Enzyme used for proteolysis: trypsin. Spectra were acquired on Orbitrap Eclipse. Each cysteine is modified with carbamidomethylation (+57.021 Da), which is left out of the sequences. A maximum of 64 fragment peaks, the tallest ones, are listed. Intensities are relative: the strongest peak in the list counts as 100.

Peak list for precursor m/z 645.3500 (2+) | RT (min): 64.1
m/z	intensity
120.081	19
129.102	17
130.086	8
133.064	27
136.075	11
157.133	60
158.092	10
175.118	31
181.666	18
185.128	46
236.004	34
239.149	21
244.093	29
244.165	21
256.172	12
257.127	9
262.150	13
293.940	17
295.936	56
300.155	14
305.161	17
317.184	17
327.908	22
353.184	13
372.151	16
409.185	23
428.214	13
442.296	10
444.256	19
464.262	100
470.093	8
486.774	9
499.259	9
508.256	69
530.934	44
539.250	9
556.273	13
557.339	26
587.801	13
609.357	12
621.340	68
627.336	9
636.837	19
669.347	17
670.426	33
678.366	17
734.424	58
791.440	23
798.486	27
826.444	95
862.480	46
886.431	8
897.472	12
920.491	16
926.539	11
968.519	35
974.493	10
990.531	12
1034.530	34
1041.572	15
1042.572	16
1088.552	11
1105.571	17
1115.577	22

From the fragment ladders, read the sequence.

Precursor m/z = 645.3500, charge = 2+, neutral mass = 1288.685 Da.

y series, reading in from the C-terminus, initial value water plus a proton (19.018):
y1 175.118: +156.100 = R
y2 262.150: +87.032 = S
y3 409.185: +147.035 = M(+15.99)
y4 508.256: +99.071 = V
y5 621.340: +113.084 = L/I
y6 734.424: +113.084 = L/I
y7 862.480: +128.056 = Q
y8 990.531: +128.051 = Q
y9 1105.571: +115.040 = D
Spacing between the final y ion and MH+: 184.12 = a gap, perhaps A + L/I

Starting from a proton (1.007), the b series reads from the N-terminus:
b2 185.128: +184.121 = a gap, perhaps A + L/I
b3 300.155: +115.027 = D
b4 428.214: +128.059 = Q
b5 556.273: +128.059 = Q
b6 669.347: +113.074 = L/I
b ion 1115.577: +446.230 = residues not identified by this step
Subtract the last b ion from the whole peptide (MH+, less water): 156.11 = R

What the steps support is <gap 184.121>DQQLLVM[Oxidation]SR; they leave the rest open. Read L as L or I.

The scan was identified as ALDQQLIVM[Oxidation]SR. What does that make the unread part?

AL weighs 184.121, for the gap of 184.121.
Calculated mass 1288.681 Da; observed 1288.685 Da.

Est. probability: 0.99
Fragment assignments:
ion	m/z
a2	157.133
y1-NH3	158.092
y1	175.118
b2	185.128
y2	262.150
b3	300.155
int(DQQ)	372.151
y3	409.185
b4	428.214
y4-CH4SO	444.256
y8-H2O^2+	486.774
y4	508.256
b5-NH3	539.250
b5	556.273
y5-CH4SO	557.339
y5	621.340
precursor-NH3^2+	636.837
b6	669.347
y6-CH4SO	670.426
y6	734.424
y7-CH4SO	798.486
y7	862.480
y8-CH4SO	926.539
y8	990.531
y9-CH4SO	1041.572
y9-CH4SO isotope	1042.572
y9-NH3	1088.552
y9	1105.571
b10	1115.577